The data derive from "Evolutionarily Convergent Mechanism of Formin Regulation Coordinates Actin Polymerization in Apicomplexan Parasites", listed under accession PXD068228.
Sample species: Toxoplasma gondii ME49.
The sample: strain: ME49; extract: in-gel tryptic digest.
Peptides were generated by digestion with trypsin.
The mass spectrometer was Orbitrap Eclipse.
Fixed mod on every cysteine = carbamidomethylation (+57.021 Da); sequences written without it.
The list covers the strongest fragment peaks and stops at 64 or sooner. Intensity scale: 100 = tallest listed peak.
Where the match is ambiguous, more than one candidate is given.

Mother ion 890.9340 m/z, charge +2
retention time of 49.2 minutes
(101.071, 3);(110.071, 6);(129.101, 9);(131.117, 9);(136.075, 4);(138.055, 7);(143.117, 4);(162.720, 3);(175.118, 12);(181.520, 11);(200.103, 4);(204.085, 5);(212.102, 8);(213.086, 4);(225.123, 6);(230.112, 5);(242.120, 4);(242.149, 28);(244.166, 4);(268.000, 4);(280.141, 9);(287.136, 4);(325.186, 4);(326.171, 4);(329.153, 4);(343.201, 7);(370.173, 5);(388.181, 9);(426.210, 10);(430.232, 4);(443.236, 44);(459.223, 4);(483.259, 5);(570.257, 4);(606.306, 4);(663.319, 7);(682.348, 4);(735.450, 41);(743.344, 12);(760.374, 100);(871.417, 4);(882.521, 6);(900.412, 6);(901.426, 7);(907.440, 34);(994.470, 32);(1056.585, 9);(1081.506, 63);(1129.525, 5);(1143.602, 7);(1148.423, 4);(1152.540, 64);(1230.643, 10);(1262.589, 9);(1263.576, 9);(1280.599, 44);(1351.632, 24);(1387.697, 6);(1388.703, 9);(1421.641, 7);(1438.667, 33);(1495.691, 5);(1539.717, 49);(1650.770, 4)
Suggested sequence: IQTSAQASSFPGYPNGR
Assignment confidence: very high, 99%
Modifications: none; Formula: C77H117N23O26; Precursor mass error: -0.3 ppm; Share of listed intensity explained: 75%; Cleavages seen: 12 of 16; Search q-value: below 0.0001; Source protein: KH domain protein (TGME49_280370, S8GMW2); Position in protein: 483-499; Organism: Toxoplasma gondii; Measured neutral mass: 1779.853 Da; Stretches of unproven order: I1-Q2, G12-Y13, P14-G16
Explained peaks: y7 760.374, y11 1152.540, y10 1081.506, y15 1539.717, y4 443.236, y12 1280.599, y8 907.440, y14 1438.667, y9 994.470, b2 242.149, y13 1351.632, y7-NH3 743.344, y1 175.118, y4-NH3 426.210, y12-NH3 1263.576, y12-H2O 1262.589, internal-QTSA 388.181, internal-PN 212.102, y14-NH3 1421.641, b3 343.201, y6 663.319, b2-NH3 225.123, internal-QT 230.112, b5-H2O 483.259, internal-SAQ 287.136, Imm-Y 136.075, b3-H2O 325.186, b3-NH3 326.171, internal-AQ 200.103, b4 430.232, b7-H2O 682.348, y3-NH3 329.153, Imm-Q 101.071